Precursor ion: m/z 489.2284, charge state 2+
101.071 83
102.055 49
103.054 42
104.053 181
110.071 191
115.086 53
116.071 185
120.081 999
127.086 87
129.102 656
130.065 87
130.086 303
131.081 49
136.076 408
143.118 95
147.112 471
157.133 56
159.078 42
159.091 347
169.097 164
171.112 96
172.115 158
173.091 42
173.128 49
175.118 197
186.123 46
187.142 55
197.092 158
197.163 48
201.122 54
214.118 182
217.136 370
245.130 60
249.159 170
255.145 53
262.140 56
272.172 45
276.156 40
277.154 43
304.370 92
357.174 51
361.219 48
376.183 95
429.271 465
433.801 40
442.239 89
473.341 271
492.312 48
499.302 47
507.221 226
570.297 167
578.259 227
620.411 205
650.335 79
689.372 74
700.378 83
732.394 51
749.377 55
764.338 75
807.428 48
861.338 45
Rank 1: VNWAMNDK (prob. 0.99)
Modifications: none
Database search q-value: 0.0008
From protein: Thioredoxin-like protein 4A (PCOR1329_LOCUS71494, A0ABN9X185)
Protein positions: 102-109
Observed mass: 976.442 Da
Annotated peaks: immonium M (104.053), y1-18 (129.102), y1-17 (130.086), y1 (147.112), immonium W (159.091), a2 (186.123), b2-17 (197.092), b2 (214.118), y2 (262.140), y3 (376.183), y4 (507.221), y5 (578.259), y6 (764.338)

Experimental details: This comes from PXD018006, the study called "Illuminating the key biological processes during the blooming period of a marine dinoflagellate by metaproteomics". The origin of the sample is Prorocentrum donghaiense. The proteins were cleaved with trypsin. Mass spectrometer: Q Exactive HF. Fragmentation method: HCD.